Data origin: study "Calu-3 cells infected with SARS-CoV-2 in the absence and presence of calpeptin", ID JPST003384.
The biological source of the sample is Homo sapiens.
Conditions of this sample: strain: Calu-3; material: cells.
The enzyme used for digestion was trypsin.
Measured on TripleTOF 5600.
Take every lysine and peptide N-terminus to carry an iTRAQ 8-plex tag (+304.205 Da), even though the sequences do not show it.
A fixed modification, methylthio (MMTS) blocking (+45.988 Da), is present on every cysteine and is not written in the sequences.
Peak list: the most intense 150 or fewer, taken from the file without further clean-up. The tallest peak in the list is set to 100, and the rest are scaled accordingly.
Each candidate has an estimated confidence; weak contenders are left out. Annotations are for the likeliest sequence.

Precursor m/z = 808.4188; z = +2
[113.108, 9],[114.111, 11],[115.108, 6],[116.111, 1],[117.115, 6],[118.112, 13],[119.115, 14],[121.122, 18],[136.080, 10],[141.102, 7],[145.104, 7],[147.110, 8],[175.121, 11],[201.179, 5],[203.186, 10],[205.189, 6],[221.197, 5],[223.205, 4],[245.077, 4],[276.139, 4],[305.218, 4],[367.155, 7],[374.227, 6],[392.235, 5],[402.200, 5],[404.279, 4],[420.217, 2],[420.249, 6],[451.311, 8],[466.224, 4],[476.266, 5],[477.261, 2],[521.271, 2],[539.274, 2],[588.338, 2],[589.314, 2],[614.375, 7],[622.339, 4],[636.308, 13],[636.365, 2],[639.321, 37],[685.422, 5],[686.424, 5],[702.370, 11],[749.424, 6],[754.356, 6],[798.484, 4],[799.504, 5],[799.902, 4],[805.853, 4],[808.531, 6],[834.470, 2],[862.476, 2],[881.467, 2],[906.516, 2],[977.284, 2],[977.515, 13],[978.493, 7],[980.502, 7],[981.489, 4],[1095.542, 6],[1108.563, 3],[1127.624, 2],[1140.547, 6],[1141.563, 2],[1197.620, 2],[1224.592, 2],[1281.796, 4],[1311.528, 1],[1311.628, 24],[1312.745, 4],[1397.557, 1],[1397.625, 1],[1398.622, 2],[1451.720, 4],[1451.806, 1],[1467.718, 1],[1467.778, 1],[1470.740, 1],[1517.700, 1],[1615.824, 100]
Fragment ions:
175.12 y1
476.27 y4
639.32 y5
754.36 y6
980.50 y8
1095.54 y9
1224.59 y10
636.31 b3
862.48 b5
977.52 b6
539.27 y9-H2O 2+
799.90 precursor-NH3 2+
1615.82 precursor
113.11 reporter ion
114.11 reporter ion
115.11 reporter ion
116.11 reporter ion
117.12 reporter ion
118.11 reporter ion
119.12 reporter ion
121.12 reporter ion
Candidate: SEDLLDYGPFR
Confidence: very high, 99%
Modifications: only the fixed ones
Molecular formula: C66[13C]7H110N17[15N]O23
Theoretical neutral mass: 1614.8196 Da
Intensity explained: 52%
Protein match: Dolichyl-diphosphooligosaccharide--protein glycosyltransferase subunit 1 (RPN1, P04843)
Neutral mass: 1614.823 Da
Residues the ladder does not order: G8-F10